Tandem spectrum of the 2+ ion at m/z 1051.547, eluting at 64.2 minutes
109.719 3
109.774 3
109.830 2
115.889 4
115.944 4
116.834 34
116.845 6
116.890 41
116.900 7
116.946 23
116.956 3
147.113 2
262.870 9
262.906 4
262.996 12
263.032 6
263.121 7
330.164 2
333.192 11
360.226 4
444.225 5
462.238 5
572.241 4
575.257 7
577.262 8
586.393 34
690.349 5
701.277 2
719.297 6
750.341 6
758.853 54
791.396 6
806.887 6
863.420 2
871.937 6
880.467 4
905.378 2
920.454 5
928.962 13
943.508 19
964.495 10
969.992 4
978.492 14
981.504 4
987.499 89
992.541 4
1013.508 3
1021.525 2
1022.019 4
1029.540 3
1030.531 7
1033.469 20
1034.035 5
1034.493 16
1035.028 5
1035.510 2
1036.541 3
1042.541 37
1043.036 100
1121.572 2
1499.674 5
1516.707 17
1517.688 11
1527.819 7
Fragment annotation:
| m/z | ion |
|---|---|
| 147.113 | y1 |
| 360.226 | y3 |
| 575.257 | b5 |
| 586.393 | y5 |
| 750.341 | b12-NH3²⁺ |
| 758.853 | b12²⁺ |
| 806.887 | b13-NH3²⁺ |
| 863.420 | b14-NH3²⁺ |
| 871.937 | b14²⁺ |
| 920.454 | b15-NH3²⁺ |
| 928.962 | b15²⁺ |
| 943.508 | y15²⁺ |
| 978.492 | b16²⁺ |
| 981.504 | b8 |
| 992.541 | y8 |
| 1042.541 | parent-H2O²⁺ |
| 1043.036 | parent-NH3²⁺ |
| 1121.572 | y9 |
| 1499.674 | b12-NH3 |
| 1516.707 | b12 |
| 1527.819 | y12 |
Sequence: SEMARHLREYQDLLNVK
Estimated confidence: firm
Mods: none; Formula: C90H148N28O28S; Calculated mass: 2101.0739 Da; Bonds covered: 8 of 16; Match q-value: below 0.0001; Protein: Alpha-internexin (Ina, P46660); Observed mass: 2101.079 Da; Order not shown by the fragments: S1-E2, M3-R5, H6-R8, Y10-D12

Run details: The sample is from Mus musculus. Experimental condition: strain: C57BL/10J; extract: SDS lysate, MED FASP LysC and trypsin digest. Enzyme used for proteolysis: trypsin. Instrument = Q Exactive HF; fragmentation = HCD.